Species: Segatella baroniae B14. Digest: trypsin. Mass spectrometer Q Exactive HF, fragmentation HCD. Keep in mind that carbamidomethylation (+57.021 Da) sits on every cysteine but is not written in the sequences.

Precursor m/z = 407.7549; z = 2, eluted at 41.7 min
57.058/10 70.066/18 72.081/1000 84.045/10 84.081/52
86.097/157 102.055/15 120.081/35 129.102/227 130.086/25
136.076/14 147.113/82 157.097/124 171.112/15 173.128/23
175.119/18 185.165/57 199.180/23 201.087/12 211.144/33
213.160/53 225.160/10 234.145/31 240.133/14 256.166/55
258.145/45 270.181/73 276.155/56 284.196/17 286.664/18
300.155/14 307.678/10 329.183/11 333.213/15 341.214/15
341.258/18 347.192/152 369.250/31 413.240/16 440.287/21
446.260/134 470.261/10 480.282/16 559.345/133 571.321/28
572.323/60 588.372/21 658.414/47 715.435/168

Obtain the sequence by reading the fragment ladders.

Precursor m/z = 407.7549, charge = 2+, neutral mass = 813.495 Da.

The y ladder begins at 19.018 (water plus a proton) and is read from the C-terminus:
y1 147.113: +128.095 = K
y2 276.155: +129.042 = E
y3 347.192: +71.037 = A
y4 446.260: +99.068 = V
y5 559.345: +113.085 = L/I
y6 658.414: +99.069 = V
y7 715.435: +57.021 = G
Final y -> MH+: 99.07 = V

b series from the N-terminal end, starting value H+ (1.007):
b(n) 157.097: +156.090 = a gap that could be R, or G + V
b(n) 256.166: +99.069 = V
b(n) 369.250: +113.084 = L/I

So the match is VGVLVAEK, and its mass works out to 813.496 Da. Note that the steps do not separate L from I.

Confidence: almost certain, 99%
Peaks accounted for: 72.081: imm. V, 84.045: imm. E-H2O, 84.081: imm. K-NH3, 86.097: imm. L/I, 102.055: imm. E, 129.102: a2, 130.086: y1-NH3, 147.113: y1, 157.097: b2, 171.112: VA internal, 185.165: VL-CO internal, 201.087: AE internal, 213.160: VL internal, 256.166: b3, 258.145: y2-H2O, 270.181: GVL internal, 276.155: y2, 284.196: LVA internal, 300.155: VAE internal, 329.183: y3-H2O, 347.192: y3, 369.250: b4, 413.240: LVAE internal, 446.260: y4, 559.345: y5, 658.414: y6, 715.435: y7